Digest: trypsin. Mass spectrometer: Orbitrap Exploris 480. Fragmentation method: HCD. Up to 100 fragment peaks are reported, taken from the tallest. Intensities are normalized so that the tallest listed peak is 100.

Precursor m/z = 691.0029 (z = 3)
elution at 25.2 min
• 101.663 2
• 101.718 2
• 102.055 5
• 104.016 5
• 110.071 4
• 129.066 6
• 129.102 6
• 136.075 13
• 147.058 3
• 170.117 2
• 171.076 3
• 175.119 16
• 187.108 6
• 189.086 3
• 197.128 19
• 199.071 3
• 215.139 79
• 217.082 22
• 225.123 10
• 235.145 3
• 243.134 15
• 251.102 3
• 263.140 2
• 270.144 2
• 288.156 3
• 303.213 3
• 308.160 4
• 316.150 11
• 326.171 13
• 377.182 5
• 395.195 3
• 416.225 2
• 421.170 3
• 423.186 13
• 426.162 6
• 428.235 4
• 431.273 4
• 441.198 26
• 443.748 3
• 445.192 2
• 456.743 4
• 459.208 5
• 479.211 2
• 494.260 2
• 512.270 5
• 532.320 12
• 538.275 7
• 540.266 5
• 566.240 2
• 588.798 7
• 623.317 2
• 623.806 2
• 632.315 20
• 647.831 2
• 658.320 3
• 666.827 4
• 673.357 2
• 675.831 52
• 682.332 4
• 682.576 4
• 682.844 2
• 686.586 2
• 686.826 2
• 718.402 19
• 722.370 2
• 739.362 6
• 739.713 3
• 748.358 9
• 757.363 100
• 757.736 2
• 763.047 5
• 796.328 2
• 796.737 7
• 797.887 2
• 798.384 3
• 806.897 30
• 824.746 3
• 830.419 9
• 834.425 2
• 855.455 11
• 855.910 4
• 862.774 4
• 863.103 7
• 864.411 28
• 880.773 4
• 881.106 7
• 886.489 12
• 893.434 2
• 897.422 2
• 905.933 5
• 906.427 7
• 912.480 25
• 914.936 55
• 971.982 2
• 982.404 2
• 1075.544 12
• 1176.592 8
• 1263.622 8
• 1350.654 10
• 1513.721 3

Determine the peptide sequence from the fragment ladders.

Given a precursor m/z of 691.0029 and a charge of 3+, the neutral mass equals 2069.987 Da.

y series, C-terminal end first, starting from the mass of water plus a proton (19.018):
y1 175.119: +156.101 = R
y2 303.213: +128.094 = K
y3 431.273: +128.060 = Q
y4 532.320: +101.047 = T
y5 718.402: +186.082 = W
y6 855.455: +137.053 = H
y7 912.480: +57.025 = G
y8 1075.544: +163.064 = Y
y9 1176.592: +101.048 = T
y10 1263.622: +87.030 = S
y11 1350.654: +87.032 = S
y12 1513.721: +163.067 = Y
Delta mass, final y ion to intact peptide (MH+): 557.27 = a gap of unknown composition

The b-ion series, read from the N-terminus, with a start of 1.007 (one proton):
b2 243.134: +242.127 = tentatively E + L/I, or K + N, order unknown
b4 459.208: +216.074 = tentatively C + L/I, or D + T, or E + S, order unknown

From b 459.208, y 1513.721 and the neutral mass: 99.07 = V

From these steps alone: <gap 242.127><gap 216.074>VYSSTYGHWTQKR.

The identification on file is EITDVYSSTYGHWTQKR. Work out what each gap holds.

242.127: EI, 242.127 by calculation
216.074: TD, 216.075 by calculation
Peptide mass: 2069.981 Da (calculated).

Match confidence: very strong
Fragment assignments: 102.06 (a1) | 110.07 (imm. H) | 136.08 (imm. Y) | 171.08 (internal ST-H2O) | 175.12 (y1) | 189.09 (internal ST) | 199.07 (internal TD-H2O) | 215.14 (a2) | 217.08 (internal TD) | 225.12 (b2-H2O) | 235.15 (internal VY-CO) | 243.13 (b2) | 251.10 (internal YS) | 263.14 (internal VY) | 303.21 (y2) | 316.15 (internal TDV) | 326.17 (b3-H2O) | 428.24 (y6^2+) | 431.27 (y3) | 441.20 (b4-H2O) | 456.74 (y7^2+) | 459.21 (b4) | 479.21 (internal TDVY) | 532.32 (y4) | 538.28 (y8^2+) | 540.27 (b5-H2O) | 588.80 (y9^2+) | 623.81 (y10-NH3^2+) | 632.32 (y10^2+) | 666.83 (y11-H2O^2+) | 675.83 (y11^2+) | 718.40 (y5) | 748.36 (y12-H2O^2+) | 757.36 (y12^2+) | 797.89 (y13-H2O^2+) | 798.38 (y13-NH3^2+) | 806.90 (y13^2+) | 855.46 (y6) | 864.41 (y14^2+) | 905.93 (y15-H2O^2+) | 906.43 (y15-NH3^2+) | 912.48 (y7) | 914.94 (y15^2+) | 1075.54 (y8) | 1176.59 (y9) | 1263.62 (y10) | 1350.65 (y11) | 1513.72 (y12)